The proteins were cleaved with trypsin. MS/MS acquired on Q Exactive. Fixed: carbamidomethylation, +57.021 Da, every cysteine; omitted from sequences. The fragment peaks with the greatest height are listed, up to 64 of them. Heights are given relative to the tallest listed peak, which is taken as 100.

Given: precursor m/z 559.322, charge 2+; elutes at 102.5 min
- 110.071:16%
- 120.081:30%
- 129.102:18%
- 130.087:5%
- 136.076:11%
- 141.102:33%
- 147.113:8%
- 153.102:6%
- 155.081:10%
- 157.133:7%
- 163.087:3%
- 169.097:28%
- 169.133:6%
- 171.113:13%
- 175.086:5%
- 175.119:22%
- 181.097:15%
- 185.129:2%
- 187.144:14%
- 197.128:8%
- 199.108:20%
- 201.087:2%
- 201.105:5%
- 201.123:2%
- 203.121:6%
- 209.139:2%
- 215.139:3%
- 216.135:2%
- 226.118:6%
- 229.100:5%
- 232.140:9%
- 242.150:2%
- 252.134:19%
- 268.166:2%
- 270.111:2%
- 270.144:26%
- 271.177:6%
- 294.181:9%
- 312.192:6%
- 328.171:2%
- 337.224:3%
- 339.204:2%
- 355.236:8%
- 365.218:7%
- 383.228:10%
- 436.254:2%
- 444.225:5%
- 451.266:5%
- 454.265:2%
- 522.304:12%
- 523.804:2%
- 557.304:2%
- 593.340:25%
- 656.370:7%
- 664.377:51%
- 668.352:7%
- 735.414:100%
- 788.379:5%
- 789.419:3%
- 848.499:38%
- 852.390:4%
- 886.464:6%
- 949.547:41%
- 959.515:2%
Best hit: APTIAAAAYLR
Conf.: 99%
Modifications: none | Elemental formula: C51H84N14O14 | Cleavages seen: 9 of 10 | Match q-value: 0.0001 | Neutral mass: 1116.629 Da
Identified fragments:
735.414: y7
664.377: y6
949.547: y9
848.499: y8
141.102: a2
169.097: b2
270.144: b3
593.340: y5
175.119: y1
199.108: int PT
252.134: b3-H2O
181.097: int PT-H2O
187.144: int TI-CO
171.113: int PT-CO
522.304: y4
136.076: Imm-Y
383.228: b4
294.181: int PTI-H2O
355.236: a4
197.128: int TI-H2O
365.218: b4-H2O
157.133: int IA-CO
271.177: y2-NH3
312.192: int PTI
451.266: y3
215.139: int TI
454.265: b5
242.150: a3
185.129: int IA
523.804: y10++
436.254: b5-H2O